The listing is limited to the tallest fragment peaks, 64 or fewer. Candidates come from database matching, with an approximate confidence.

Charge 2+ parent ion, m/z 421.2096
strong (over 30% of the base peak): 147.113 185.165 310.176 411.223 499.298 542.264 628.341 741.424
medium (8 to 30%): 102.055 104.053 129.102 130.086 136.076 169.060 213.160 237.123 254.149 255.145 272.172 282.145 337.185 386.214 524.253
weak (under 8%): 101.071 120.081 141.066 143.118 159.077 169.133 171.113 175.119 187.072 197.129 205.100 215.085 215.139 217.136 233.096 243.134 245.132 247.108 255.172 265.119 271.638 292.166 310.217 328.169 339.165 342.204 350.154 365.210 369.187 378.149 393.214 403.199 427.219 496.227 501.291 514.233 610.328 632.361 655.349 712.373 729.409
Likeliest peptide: EGLMTYK (confidence 0.99)
PTMs: none; Precursor mass error: -0.6 ppm; Neutral mass: 840.405 Da
Fragment annotation: 411.223 -> y3, 147.113 -> y1, 310.176 -> y2, 542.264 -> y4, 129.102 -> y1-H2O, 130.086 -> y1-NH3, 104.053 -> imm M, 169.060 -> b2-H2O, 524.253 -> y4-H2O, 136.076 -> imm Y, 282.145 -> b3-H2O, 102.055 -> a1, 712.373 -> y6, 655.349 -> y5, 292.166 -> y2-H2O, 187.072 -> b2, 403.199 -> int. GLMT, 393.214 -> y3-H2O, 271.638 -> y4++, 514.233 -> b5-H2O, 159.077 -> a2
Another precursor seems to contribute: VLEINPR (2+, m/z 420.75): 175.119 -> y1, 213.160 -> b2, 272.172 -> y2, 342.204 -> b3, 386.214 -> y3, 499.298 -> y4, 628.341 -> y5, 741.424 -> y6

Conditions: Proteins were proteolysed with trypsin. Acquired on Q Exactive.